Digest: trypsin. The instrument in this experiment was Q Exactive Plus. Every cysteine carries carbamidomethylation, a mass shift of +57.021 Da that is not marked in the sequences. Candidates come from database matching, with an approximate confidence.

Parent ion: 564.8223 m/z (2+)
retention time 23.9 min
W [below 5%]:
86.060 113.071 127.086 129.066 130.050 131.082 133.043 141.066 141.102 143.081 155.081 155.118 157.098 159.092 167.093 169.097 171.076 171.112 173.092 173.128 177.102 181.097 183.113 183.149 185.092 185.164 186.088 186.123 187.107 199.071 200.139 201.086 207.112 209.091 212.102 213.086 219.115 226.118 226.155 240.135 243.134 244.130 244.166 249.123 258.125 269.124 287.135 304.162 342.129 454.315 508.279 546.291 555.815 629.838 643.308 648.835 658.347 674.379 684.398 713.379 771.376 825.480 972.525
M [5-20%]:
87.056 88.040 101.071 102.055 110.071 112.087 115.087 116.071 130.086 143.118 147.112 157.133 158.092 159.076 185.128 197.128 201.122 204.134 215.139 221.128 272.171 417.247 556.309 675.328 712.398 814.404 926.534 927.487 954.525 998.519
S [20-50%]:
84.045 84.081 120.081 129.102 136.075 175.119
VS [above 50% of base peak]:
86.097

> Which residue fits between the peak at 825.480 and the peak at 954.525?
Subtraction gives 129.045, which matches the residue mass of glutamate (E) (129.043).

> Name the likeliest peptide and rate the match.
IAIREEIER (very high)

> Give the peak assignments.
86.097 is imm. L/I, 175.119 is y1, 84.045 is imm. E-H2O, 102.055 is imm. E, 157.133 is a2, 185.128 is b2, 712.398 is b6, 954.525 is b8, 998.519 is y8-NH3, 927.487 is y7-NH3, 112.087 is imm. R-NH3, 556.309 is prec-NH3(2+), 158.092 is y1-NH3, 814.404 is y6-NH3, 417.247 is y3, 675.328 is y5, 926.534 is a8, 825.480 is b7, 546.291 is y4, 287.135 is y2-NH3, 508.279 is y8(2+), 555.815 is prec-H2O(2+), 454.315 is b4, 304.162 is y2